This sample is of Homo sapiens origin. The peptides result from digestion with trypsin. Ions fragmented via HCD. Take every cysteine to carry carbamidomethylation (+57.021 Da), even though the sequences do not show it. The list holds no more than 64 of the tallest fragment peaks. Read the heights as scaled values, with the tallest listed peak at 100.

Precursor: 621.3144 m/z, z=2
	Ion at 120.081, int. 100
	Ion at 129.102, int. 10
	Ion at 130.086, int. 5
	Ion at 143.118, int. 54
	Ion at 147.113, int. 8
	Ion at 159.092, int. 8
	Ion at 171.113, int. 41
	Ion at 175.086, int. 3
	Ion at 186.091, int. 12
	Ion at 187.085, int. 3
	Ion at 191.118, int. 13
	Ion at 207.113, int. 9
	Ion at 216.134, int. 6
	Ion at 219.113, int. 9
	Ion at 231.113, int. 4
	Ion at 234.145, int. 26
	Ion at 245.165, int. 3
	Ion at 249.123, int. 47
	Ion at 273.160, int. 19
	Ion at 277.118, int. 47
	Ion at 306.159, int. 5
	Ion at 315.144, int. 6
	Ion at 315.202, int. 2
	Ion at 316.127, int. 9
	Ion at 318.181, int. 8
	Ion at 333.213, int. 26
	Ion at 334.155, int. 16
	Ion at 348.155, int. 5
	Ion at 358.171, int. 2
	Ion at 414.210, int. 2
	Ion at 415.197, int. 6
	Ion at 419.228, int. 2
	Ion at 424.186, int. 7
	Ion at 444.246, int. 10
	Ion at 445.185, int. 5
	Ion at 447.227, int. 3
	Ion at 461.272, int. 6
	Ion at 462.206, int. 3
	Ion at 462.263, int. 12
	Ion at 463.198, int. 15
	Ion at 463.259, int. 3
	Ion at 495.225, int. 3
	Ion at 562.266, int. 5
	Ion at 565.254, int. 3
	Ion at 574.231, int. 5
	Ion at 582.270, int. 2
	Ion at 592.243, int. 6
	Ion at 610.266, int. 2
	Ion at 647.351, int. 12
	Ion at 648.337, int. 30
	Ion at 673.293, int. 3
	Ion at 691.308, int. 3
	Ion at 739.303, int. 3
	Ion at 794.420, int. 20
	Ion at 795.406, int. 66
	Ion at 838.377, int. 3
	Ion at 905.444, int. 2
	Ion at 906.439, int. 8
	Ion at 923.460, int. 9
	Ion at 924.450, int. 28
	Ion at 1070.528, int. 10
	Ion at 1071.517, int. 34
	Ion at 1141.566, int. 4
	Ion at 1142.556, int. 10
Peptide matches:
1. VAFEFWQ(+0.98)VSK	99%
PTMs: deamidation on Q7 | Calculated mass: 1240.6128 Da | Error: +1.1 ppm | Backbone bonds with an ion: 9 of 9 | Protein match: Low density lipoprotein receptor adapter protein 1 (LDLRAP1, Q5SW96) | Protein positions: 167-176 | Residues whose order the peaks leave open: none
Peaks accounted for:
120.081  F immonium
795.406  y6
143.118  a2
249.123  int(FE-CO)
277.118  int(FE)
171.113  b2
1071.517  y8
648.337  y5
924.450  y7
333.213  y3
234.145  y2
334.155  int(FW)
463.198  int(EFW)
191.118  int(AF-CO)
462.263  y4
444.246  y4-H2O
1142.556  y9
129.102  y1-H2O
219.113  int(AF)
906.439  y7-H2O
159.092  W immonium
147.113  y1
318.181  b3
424.186  int(FEF)
216.134  y2-H2O
415.197  int(WQ(+0.98)V)
592.243  int(EFWQ(+0.98))
562.266  int(FWQ(+0.98)V)
348.155  int(AFE)
445.185  int(EFW-H2O)
306.159  int(FW-CO)
130.086  y1-NH3
447.227  b4
495.225  int(AFEF)
315.202  y3-H2O
610.266  int(FEFW)
419.228  a4